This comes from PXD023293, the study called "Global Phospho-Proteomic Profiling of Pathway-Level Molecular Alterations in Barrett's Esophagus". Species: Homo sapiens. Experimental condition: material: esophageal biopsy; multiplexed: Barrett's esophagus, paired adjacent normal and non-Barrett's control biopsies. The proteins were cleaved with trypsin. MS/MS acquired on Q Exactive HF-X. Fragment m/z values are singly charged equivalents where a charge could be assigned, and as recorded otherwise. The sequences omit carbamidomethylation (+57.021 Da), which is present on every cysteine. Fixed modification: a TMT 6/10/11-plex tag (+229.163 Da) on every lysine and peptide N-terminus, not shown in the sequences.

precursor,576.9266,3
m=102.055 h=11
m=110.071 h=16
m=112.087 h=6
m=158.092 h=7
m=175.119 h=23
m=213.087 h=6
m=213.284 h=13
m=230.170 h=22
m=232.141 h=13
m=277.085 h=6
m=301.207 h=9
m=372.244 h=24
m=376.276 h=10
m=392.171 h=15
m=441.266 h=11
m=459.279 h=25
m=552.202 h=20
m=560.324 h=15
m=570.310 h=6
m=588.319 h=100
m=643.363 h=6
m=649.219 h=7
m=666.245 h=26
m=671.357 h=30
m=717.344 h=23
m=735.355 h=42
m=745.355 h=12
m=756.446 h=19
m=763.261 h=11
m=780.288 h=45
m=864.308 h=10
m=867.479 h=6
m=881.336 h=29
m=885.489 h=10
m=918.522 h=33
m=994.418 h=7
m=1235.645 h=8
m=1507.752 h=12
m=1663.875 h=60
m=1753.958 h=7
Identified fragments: 175.119 is y1, 232.141 is y2, 392.171 is y3, 552.202 is y4, 666.245 is y5, 780.288 is y6, 881.336 is y7, 994.418 is y8, 301.207 is b1, 372.244 is b2, 459.279 is b3, 588.319 is b4, 735.355 is b5, 158.092 is y1-NH3, 649.219 is y5-NH3, 763.261 is y6-NH3, 864.308 is y7-NH3, 441.266 is b3-H2O, 570.310 is b4-H2O, 671.357 is b5-CH4SO, 717.344 is b5-H2O, 885.489 is b7-CH4SO, 560.324 is a4, 277.085 is internal-EM(ox), 102.055 is E immonium, 112.087 is R-NH3 immonium, 230.170 is intact tag
Peptide call: AASEM(ox)LTNNCCGR
Est. probability: 99%
Calculated monoisotopic mass: 1727.7592 Da
Cleavages seen: 12 of 12
Protein match: Transmembrane protease serine 11B (TMPRSS11B, Q86T26)
Position in protein: 161-173
Observed mass: 1727.758 Da
Order taken from the database: none